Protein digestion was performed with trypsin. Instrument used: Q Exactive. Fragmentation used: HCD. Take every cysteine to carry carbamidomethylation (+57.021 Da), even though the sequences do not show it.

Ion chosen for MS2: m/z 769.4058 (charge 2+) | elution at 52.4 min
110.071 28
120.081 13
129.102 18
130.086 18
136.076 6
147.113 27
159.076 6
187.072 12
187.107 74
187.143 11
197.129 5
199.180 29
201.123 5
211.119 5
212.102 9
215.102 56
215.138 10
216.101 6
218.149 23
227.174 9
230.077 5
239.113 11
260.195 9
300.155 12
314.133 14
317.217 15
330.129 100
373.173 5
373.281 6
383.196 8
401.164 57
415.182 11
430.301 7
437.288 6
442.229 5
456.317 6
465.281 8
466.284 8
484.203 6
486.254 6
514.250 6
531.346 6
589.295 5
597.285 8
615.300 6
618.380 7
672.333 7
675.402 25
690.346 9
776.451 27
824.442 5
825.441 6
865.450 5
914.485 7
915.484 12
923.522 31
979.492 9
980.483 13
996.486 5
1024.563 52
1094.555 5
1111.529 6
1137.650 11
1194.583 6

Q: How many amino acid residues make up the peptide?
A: The peptide is 15 residues long.

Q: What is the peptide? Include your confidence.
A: DVDALTFTGSTLVAK
Match confidence: 90%

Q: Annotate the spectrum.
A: immonium F 120.08, y1-H2O+ 129.10, y1-NH3+ 130.09, y1+ 147.11, TG internal 159.08, DA internal 187.07, a2+ 187.11, LT-CO internal 187.14, LT-H2O internal 197.13, y2-NH3+ 201.12, b2+ 215.10, LT internal 215.14, y2+ 218.15, DAL internal 300.16, y3+ 317.22, b3+ 330.13, a4+ 373.17, b4+ 401.16, y4+ 430.30, a5+ 486.25, b5+ 514.25, y5+ 531.35, b6-H2O+ 597.29, b6+ 615.30, y6+ 618.38, y7+ 675.40, y8+ 776.45, y9+ 923.52, y10+ 1024.56, y11+ 1137.65

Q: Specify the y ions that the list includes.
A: y1, y2, y3, y4, y5, y6, y7, y8, y9, y10 and y11.

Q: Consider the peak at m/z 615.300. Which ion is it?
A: Assignment for m/z 615.300: b6+, i.e. the first 6 residues (DVDALT), charge 1+.

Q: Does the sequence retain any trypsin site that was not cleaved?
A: Missed cleavages: none.

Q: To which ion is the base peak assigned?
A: The peak at m/z 330.129 is the ion b3+, which here means the first 3 residues (DVD), charge 1+.